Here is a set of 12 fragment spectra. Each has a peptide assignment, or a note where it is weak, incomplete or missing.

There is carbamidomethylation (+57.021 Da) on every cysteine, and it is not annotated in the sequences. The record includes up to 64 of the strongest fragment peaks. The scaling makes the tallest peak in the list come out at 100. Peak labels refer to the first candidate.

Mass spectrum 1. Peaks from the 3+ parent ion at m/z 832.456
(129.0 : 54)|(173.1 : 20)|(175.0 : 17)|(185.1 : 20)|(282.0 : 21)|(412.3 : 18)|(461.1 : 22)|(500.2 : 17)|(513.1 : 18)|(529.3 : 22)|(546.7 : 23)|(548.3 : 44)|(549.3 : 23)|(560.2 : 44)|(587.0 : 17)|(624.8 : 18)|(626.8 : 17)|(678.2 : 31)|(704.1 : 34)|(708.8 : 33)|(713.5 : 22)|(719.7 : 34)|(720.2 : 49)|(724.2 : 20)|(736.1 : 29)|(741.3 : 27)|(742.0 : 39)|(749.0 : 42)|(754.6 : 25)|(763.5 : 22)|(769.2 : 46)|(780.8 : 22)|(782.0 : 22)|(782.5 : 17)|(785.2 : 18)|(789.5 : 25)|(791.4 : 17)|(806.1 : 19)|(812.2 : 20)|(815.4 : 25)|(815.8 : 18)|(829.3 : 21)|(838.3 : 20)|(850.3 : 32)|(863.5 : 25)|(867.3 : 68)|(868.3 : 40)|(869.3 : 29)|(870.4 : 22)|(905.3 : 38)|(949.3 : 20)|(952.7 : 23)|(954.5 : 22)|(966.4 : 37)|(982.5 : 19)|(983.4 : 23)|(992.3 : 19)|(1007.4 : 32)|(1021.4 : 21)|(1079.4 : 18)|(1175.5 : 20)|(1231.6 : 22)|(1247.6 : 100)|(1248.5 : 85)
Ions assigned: 461.1 (y4), 548.3 (y5), 720.2 (y7), 867.3 (y8), 966.4 (y9), 1079.4 (y10), 1247.6 (y12), 412.3 (b4), 741.3 (b7), 982.5 (b9), 560.2 (b10^2), 708.8 (b13^2), 815.4 (b15^2), 129.0 (y1-H2O), 949.3 (y9-NH3), 282.0 (b3-NH3), 724.2 (b7-NH3), 1231.6 (b11-NH3), 624.8 (b11^2 or y12^2), 868.3 (y8 isotope)
Candidates:
* KLGISEIQLHEPALVFGDSSNLK, 99%
Bond coverage: 11 of 22

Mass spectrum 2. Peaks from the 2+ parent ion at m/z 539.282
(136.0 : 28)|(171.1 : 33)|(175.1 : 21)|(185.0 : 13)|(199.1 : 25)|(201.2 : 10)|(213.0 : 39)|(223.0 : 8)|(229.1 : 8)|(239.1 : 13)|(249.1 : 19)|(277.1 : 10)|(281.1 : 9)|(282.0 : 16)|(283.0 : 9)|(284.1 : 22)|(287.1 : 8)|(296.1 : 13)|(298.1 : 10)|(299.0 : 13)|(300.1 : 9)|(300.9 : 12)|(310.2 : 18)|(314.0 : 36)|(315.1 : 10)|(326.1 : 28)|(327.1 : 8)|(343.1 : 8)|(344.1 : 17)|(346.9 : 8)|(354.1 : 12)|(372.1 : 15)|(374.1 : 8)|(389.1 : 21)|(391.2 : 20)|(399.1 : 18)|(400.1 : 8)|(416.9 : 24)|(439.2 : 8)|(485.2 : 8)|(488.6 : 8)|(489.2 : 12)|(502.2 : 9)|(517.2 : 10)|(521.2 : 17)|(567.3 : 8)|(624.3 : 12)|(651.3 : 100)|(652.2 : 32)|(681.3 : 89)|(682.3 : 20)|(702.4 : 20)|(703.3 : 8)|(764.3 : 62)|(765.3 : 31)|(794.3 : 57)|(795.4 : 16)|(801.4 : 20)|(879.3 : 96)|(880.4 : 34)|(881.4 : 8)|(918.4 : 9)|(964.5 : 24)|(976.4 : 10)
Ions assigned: 175.1 (y1), 391.2 (y3), 651.3 (y5), 326.1 (y5^2), 764.3 (y6), 879.3 (y7), 976.4 (y8), 488.6 (y8^2), 199.1 (b2), 314.0 (b3), 287.1 (y2-NH3), 374.1 (y3-NH3), 521.2 (y4-NH3), 296.1 (b3-H2O), 171.1 (a2), 652.2 (y5 isotope), 765.3 (y6 isotope), 880.4 (y7 isotope)
Candidates:
* TPDILFSER, 99%
Bond coverage: 6 of 8

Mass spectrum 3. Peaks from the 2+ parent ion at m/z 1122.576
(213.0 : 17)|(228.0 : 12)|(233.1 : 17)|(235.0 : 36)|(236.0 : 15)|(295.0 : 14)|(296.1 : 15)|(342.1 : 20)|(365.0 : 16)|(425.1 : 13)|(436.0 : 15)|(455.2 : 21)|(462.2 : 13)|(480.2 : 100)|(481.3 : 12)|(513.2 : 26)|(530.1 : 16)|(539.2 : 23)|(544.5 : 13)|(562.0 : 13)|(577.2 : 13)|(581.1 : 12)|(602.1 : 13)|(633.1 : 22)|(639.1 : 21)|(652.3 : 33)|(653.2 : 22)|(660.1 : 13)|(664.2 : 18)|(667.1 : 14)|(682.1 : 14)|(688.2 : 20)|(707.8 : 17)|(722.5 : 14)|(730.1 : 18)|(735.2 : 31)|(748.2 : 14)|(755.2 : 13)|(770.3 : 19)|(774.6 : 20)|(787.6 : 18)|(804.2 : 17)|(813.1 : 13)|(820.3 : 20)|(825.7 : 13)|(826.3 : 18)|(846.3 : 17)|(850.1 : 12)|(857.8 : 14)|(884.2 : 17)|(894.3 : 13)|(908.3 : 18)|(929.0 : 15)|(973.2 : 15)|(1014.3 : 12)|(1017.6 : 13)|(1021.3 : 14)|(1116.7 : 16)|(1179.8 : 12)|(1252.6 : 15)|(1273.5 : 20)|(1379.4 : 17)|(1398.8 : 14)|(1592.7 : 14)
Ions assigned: 480.2 (y4), 1592.7 (y13), 296.1 (b3), 425.1 (b4), 539.2 (b5), 652.3 (b6), 1252.6 (b11), 228.0 (y2-H2O), 462.2 (y4-H2O), 481.3 (y4 isotope)
Candidates:
* [-17.0265]-QLAENLDVAEWNWLVPHVK, 90%
Bond coverage: 6 of 18

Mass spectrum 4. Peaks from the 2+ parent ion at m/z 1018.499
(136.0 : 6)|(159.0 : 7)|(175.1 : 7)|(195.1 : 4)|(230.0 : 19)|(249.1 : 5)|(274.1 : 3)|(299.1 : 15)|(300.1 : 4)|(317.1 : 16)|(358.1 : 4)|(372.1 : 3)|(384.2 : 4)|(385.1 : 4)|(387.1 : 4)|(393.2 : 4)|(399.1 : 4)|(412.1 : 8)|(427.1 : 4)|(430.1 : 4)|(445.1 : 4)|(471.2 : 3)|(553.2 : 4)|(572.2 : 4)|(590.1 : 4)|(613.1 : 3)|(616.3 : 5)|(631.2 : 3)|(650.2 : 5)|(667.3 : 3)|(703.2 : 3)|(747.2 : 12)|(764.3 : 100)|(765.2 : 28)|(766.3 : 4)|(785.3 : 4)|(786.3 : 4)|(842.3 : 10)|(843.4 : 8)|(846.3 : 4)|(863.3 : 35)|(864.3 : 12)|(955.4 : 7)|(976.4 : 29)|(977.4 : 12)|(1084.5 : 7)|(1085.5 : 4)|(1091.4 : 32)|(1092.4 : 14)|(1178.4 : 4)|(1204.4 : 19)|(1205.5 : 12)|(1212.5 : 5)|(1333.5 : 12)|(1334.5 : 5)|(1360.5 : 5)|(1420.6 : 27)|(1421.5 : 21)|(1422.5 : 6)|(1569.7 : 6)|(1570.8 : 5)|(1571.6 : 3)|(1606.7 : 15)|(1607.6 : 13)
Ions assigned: 175.1 (y1), 393.2 (y3), 553.2 (y4), 764.3 (y6), 863.3 (y7), 976.4 (y8), 1091.4 (y9), 1204.4 (y10), 1333.5 (y11), 1420.6 (y12), 1606.7 (y13), 230.0 (b2), 317.1 (b3), 430.1 (b4), 616.3 (b5), 703.2 (b6), 650.2 (y5-NH3), 747.2 (y6-NH3), 846.3 (y7-NH3), 299.1 (b3-H2O), 412.1 (b4-H2O), 159.0 (imm W), 765.2 (y6 isotope), 864.3 (y7 isotope), 977.4 (y8 isotope), 1092.4 (y9 isotope), 1205.5 (y10 isotope), 1334.5 (y11 isotope), 1421.5 (y12 isotope), 1607.6 (y13 isotope)
Candidates:
* TQSLWSELDIVPNCFAR, 99%
Bond coverage: 13 of 16

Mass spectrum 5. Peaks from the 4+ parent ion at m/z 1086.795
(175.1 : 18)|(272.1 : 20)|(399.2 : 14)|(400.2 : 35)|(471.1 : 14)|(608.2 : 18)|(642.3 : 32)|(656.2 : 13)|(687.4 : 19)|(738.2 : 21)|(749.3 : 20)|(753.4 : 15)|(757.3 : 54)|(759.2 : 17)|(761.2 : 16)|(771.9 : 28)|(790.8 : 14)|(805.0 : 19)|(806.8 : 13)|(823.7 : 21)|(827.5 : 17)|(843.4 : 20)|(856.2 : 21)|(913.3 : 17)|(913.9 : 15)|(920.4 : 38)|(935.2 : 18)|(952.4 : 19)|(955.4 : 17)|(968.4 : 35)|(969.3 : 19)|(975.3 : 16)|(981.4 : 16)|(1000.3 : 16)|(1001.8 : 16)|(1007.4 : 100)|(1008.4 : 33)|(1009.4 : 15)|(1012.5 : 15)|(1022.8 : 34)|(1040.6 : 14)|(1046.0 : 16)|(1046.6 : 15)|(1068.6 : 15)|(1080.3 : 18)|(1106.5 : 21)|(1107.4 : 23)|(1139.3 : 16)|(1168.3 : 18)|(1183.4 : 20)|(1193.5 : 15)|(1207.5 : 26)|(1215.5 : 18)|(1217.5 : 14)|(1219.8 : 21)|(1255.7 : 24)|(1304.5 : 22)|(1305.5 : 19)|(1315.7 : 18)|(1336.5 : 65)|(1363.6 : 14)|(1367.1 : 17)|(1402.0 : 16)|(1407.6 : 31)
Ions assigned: 175.1 (y1), 272.1 (y2), 400.2 (y3), 642.3 (y5), 757.3 (y6), 920.4 (y7), 1007.4 (y8), 1106.5 (y9), 1207.5 (y10), 1336.5 (y11), 1407.6 (y12), 1046.0 (y18^2), 1402.0 (y25^2), 935.2 (y25^3), 1215.5 (b11), 608.2 (b11^2), 913.9 (b17^2), 981.4 (b9-H2O or y17^2), 1008.4 (y8 isotope)
Candidates:
* LTTPLKEESTDVNLGLDLEGKEPEDNVAETVSYDLEKPR, 99%
Bond coverage: 15 of 38

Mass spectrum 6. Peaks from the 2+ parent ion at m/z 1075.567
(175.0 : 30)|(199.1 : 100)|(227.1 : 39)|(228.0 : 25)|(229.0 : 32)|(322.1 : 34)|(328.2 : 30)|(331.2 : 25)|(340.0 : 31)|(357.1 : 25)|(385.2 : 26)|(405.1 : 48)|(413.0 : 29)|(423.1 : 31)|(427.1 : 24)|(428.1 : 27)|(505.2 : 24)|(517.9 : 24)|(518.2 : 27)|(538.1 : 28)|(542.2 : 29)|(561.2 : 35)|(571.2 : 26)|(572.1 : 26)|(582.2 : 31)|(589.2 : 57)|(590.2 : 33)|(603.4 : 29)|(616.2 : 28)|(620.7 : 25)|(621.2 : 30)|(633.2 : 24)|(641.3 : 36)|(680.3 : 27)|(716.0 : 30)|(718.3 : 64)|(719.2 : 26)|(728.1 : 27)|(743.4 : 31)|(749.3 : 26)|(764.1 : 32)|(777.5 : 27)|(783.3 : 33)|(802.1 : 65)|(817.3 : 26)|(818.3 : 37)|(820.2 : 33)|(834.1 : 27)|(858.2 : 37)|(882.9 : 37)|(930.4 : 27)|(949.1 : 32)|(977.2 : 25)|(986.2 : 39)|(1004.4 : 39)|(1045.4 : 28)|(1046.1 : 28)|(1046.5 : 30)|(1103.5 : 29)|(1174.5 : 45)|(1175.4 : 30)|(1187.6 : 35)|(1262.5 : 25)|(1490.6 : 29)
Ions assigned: 405.1 (y4), 518.2 (y5), 589.2 (y6), 718.3 (y7), 817.3 (y8), 930.4 (y9), 1045.4 (y10), 1174.5 (y11), 227.1 (b2), 571.2 (y6-H2O), 572.1 (y6-NH3), 322.1 (b3-H2O), 199.1 (a2), 719.2 (y7 isotope), 1175.4 (y11 isotope)
Candidates:
* ILLTGYTDVEDLVEAINSGK, 70%
* IILTGYTDVEDLVEAINSGK, 30%

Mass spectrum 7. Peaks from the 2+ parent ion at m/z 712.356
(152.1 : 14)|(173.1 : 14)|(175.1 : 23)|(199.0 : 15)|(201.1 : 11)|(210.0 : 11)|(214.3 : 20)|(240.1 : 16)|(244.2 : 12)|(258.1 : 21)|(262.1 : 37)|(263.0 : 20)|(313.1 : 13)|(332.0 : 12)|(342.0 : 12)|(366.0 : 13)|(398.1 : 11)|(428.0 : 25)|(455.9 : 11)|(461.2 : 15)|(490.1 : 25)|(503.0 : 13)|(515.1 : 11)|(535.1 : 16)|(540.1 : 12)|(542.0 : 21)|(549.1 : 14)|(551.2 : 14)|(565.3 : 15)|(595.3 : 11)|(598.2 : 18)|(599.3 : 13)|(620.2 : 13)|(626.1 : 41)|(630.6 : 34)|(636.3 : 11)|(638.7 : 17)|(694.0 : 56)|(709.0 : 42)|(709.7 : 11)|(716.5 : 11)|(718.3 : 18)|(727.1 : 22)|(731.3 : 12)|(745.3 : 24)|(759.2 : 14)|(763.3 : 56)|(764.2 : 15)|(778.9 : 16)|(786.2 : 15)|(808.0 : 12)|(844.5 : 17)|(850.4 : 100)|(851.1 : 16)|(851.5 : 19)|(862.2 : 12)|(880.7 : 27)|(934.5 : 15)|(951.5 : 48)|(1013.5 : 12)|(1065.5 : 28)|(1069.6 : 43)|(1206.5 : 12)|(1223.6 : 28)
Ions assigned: 175.1 (y1), 262.1 (y2), 490.1 (y4), 763.3 (y7), 850.4 (y8), 951.5 (y9), 1065.5 (y10), 1223.6 (y12), 201.1 (b2), 258.1 (b3), 934.5 (b10), 240.1 (b3-H2O), 731.3 (b8-NH3), 173.1 (a2), 764.2 (y7 isotope)
Candidates:
* LSGTNTSSSVLDSR, 99%
Bond coverage: 9 of 13

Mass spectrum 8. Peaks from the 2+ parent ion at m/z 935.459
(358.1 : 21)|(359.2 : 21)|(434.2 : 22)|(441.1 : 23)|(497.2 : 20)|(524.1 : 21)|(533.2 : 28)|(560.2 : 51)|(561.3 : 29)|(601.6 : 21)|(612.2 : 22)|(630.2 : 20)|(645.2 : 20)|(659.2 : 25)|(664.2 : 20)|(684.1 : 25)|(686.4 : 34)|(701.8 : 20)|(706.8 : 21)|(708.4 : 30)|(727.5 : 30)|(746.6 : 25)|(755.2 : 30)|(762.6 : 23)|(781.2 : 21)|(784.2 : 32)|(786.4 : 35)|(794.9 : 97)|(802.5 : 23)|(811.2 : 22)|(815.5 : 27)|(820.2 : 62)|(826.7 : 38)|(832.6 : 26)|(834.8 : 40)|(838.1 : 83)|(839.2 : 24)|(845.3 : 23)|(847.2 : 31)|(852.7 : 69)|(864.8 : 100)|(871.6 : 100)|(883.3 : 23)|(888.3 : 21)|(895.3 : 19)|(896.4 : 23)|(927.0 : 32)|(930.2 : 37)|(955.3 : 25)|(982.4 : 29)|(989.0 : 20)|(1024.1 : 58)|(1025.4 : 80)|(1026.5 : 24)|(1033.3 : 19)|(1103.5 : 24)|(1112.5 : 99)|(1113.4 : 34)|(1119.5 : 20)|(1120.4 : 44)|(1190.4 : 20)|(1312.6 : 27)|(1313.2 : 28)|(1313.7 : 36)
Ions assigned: 686.4 (y6), 1025.4 (y9), 1112.5 (y10), 1312.6 (y12), 358.1 (b3), 645.2 (b6), 845.3 (b8), 497.2 (y4-NH3), 1026.5 (y9 isotope), 1113.4 (y10 isotope)
Candidates:
* WGNAESLSPELTANPQR, 90%
Bond coverage: 6 of 16

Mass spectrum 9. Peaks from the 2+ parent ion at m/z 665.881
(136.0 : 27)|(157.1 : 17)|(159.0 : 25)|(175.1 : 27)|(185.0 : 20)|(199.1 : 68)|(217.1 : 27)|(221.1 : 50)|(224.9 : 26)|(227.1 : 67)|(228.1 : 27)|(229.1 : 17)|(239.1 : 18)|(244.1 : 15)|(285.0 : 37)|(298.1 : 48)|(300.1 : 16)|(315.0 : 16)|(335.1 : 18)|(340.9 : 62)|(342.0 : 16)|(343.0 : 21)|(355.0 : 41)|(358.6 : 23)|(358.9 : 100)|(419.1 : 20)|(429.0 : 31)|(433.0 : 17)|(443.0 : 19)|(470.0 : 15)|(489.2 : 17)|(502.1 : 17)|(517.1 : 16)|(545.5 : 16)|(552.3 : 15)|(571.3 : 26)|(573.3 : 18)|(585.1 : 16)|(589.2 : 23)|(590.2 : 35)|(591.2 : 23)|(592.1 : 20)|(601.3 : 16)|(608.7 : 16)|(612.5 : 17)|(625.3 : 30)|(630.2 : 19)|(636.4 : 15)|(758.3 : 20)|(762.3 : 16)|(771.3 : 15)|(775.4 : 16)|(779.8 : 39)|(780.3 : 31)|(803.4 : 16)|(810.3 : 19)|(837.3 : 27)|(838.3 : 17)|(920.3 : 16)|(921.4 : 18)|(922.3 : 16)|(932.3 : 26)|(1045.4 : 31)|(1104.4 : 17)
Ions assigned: 589.2 (y4), 920.3 (y7), 1104.4 (y9), 227.1 (b2), 298.1 (b3), 571.3 (y4-H2O), 771.3 (y6-H2O), 199.1 (a2), 159.0 (imm W)
Candidates:
* LLALMSLQWQK, 85%
Bond coverage: 4 of 10

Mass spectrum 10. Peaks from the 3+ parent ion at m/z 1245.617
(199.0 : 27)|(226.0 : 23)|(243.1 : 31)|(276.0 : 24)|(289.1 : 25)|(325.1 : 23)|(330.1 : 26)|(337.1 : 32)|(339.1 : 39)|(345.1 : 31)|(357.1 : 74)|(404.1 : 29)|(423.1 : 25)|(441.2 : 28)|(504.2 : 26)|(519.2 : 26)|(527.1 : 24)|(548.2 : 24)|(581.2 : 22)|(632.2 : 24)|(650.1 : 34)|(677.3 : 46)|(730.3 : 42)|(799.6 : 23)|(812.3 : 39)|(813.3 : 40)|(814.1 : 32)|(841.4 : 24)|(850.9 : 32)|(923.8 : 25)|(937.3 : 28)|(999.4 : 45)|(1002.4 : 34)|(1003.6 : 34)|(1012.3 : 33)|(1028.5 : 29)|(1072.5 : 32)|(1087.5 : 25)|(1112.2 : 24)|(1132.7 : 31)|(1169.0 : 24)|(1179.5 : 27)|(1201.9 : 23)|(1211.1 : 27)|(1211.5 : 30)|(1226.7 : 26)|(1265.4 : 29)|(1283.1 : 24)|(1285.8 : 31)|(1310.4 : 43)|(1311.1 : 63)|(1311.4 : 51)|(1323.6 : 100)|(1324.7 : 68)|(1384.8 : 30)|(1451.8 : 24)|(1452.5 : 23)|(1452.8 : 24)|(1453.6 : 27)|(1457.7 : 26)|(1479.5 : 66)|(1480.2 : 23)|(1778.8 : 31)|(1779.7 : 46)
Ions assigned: 812.3 (y6), 1226.7 (y9), 1323.6 (y10), 1451.8 (y11), 1778.8 (y14), 1211.5 (y20^2), 1310.4 (y22^2), 1479.5 (y25^2), 650.1 (b6), 519.2 (y4-NH3), 1201.9 (y20-H2O^2), 632.2 (b6-H2O), 841.4 (y13^2 or y21^3), 1453.6 (b26-NH3^2 or b26-H2O^2), 1324.7 (y10 isotope)
Candidates:
* ASSEQFQPQLPTSAIENQPTEKPEVWFEYVVR, 90%
Bond coverage: 9 of 31

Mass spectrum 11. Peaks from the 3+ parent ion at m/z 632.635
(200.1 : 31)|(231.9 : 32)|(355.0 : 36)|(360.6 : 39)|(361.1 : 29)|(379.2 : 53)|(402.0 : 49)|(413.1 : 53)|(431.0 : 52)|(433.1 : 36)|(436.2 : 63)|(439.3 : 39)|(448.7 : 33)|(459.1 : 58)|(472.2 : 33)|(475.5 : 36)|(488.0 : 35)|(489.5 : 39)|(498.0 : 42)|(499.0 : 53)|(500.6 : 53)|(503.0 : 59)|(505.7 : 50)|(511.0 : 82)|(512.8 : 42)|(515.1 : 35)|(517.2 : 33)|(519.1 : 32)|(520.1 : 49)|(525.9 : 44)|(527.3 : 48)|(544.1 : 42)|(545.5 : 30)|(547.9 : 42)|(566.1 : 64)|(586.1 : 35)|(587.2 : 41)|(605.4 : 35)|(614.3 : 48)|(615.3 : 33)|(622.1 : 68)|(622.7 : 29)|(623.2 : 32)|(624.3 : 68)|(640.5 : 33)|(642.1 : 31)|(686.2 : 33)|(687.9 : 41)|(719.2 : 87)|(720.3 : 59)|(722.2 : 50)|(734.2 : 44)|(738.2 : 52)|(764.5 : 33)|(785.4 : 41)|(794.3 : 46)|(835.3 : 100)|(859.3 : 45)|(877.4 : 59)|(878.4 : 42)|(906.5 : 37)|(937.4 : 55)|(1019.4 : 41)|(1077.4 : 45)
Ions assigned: 436.2 (y3), 622.1 (y5), 719.2 (y6), 877.4 (y8), 439.3 (y8^2), 835.3 (b7), 1019.4 (b9), 878.4 (y8 isotope)
Candidates:
* LSEDRYAIAGTPADCTR, 90%
Bond coverage: 5 of 16

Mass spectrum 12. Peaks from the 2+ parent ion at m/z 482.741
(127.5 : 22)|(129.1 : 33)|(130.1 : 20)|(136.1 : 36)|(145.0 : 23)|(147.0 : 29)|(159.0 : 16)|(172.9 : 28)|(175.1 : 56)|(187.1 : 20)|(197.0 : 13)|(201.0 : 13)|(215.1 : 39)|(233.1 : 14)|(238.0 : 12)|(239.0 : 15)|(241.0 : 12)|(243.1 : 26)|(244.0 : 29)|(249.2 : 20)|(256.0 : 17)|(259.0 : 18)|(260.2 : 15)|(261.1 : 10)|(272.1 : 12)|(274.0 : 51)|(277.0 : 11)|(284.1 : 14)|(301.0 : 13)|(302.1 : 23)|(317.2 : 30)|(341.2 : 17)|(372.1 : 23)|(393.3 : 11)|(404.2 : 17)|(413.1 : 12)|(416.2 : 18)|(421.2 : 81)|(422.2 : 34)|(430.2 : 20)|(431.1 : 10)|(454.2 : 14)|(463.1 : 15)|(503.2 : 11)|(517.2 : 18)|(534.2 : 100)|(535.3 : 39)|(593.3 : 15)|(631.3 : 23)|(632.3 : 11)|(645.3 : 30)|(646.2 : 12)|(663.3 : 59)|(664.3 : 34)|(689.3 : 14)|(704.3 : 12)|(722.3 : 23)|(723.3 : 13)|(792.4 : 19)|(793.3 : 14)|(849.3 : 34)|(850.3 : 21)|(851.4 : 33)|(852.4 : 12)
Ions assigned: 175.1 (y1), 421.2 (y3), 534.2 (y4), 663.3 (y5), 792.4 (y6), 849.3 (y7), 172.9 (b2), 302.1 (b3), 404.2 (y3-NH3), 517.2 (y4-NH3), 284.1 (b3-H2O), 413.1 (b4-H2O), 145.0 (a2), 274.0 (a3 or y2), 535.3 (y4 isotope), 664.3 (y5 isotope), 850.3 (y7 isotope)
Candidates:
* DGEELFVR, 99%
Bond coverage: 6 of 7

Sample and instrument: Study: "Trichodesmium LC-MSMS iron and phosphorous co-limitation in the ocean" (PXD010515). Sample from Trichodesmium erythraeum IMS101. Recorded for this sample: strain: IMS101. Protein cleavage by trypsin. MS/MS acquired on Orbitrap Fusion. Low-resolution MS/MS; allow 0.5 m/z on fragment masses.